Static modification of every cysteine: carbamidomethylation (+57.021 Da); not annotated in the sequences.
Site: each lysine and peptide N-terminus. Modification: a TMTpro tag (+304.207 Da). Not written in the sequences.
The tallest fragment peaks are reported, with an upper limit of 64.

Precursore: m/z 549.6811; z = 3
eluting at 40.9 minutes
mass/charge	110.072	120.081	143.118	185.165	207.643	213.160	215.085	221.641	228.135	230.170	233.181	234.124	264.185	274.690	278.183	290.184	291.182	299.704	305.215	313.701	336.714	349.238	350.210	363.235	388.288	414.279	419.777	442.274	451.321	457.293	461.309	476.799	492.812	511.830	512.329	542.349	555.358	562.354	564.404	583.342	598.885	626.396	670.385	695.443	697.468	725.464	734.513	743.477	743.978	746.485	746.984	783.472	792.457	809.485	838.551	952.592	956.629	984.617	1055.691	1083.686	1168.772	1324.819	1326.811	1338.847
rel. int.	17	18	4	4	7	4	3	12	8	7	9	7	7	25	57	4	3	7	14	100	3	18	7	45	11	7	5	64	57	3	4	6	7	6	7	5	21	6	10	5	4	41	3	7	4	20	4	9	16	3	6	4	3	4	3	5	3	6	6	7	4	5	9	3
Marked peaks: 451.321 y1 +K, 274.690 y2++ +P, 695.443 y3 +F, 809.485 y4 +N, 442.274 b1 +H, 221.641 b1++, 555.358 b2 +L, 278.183 b2++, 626.396 b3 +A, 313.701 b3++, 725.464 b4 +V, 363.235 b4++, 838.551 b5 +L, 419.777 b5++, 952.592 b6 +N, 476.799 b6++, 792.457 y4-NH3, 414.279 a1, 697.468 a4, 185.165 internal-VL-CO, 213.160 internal-VL, 228.135 internal-LN, 110.072 Imm-H, 120.081 Imm-F, 305.215 intact tag
ID: HLAVLNFPK, probability 99%
Modifications: only the fixed ones; Mass error: +3.0 ppm; Explained intensity: 69%; Cleavages seen: 8 of 8; Protein: Origin recognition complex subunit 5 (ORC5, O43913); Protein positions: 227-235; Protein's organism: Homo sapiens; Neutral mass: 1646.021 Da

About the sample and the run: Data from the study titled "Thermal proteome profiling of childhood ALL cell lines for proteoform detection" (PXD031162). Material from Homo sapiens was analysed. Sample conditions: material: cells; health: childhood B cell precursor acute lymphoblastic leukemia; extract: soluble protein after heat treatment; fraction: 56. Digest: trypsin. Mass spectrometer: Q Exactive HF. Fragmentation method: HCD.